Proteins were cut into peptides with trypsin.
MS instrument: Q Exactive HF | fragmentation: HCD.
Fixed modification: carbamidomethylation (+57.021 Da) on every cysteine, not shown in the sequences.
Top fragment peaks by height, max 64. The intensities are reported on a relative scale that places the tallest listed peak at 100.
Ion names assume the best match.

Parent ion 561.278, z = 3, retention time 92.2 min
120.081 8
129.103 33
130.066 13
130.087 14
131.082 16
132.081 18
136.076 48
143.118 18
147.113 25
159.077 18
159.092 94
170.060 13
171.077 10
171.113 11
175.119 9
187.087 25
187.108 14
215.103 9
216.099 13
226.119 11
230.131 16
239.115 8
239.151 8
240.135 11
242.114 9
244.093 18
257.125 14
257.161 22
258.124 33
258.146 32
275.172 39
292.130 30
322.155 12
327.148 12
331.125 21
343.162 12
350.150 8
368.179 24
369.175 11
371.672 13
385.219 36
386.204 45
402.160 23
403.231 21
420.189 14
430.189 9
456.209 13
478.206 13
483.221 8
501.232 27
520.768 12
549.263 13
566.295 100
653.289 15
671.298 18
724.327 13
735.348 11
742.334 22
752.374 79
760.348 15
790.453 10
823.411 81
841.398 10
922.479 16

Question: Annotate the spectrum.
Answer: y(1) = 147.113, y(2) = 275.172, y(3) = 403.231, y(4) = 566.295, y(5) = 752.374, y(6) = 823.411, y(7) = 922.479, b(2) = 159.077, b(4) = 402.160, b(5) = 501.232, b(8) = 760.348, y(1)-H2O = 129.103, y(1)-NH3 = 130.087, y(2)-H2O = 257.161, y(2)-NH3 = 258.146, y(3)-H2O = 385.219, y(3)-NH3 = 386.204, y(4)-NH3 = 549.263, y(5)-NH3 = 735.348, y(5)-NH3^2 = 368.179, b(5)-H2O = 483.221, b(7)-H2O = 671.298, b(8)-H2O = 742.334, a(2) = 131.082, int. AV-CO = 143.118, int. AV = 171.113, int. VS = 187.108, int. DV = 215.103, int. SQ = 216.099, int. AW-CO = 230.131, int. QD = 244.093, int. QQ = 257.125, int. AW = 258.124, int. YQ = 292.130, int. WY-CO = 322.155, int. SQD = 331.125, int. QDV = 343.162, int. WY = 350.150, int. YQQ = 420.189, int. WYQ = 478.206, Y immonium = 136.076, W immonium = 159.092

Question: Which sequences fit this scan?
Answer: ASQDVSTAVAWYQQK (confidence 0.99)

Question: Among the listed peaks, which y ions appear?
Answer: y1, y2, y3, y4, y5, y6 and y7.

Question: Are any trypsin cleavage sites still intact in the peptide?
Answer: Missed cleavages: none.

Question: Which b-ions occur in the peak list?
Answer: b2, b4, b5 and b8.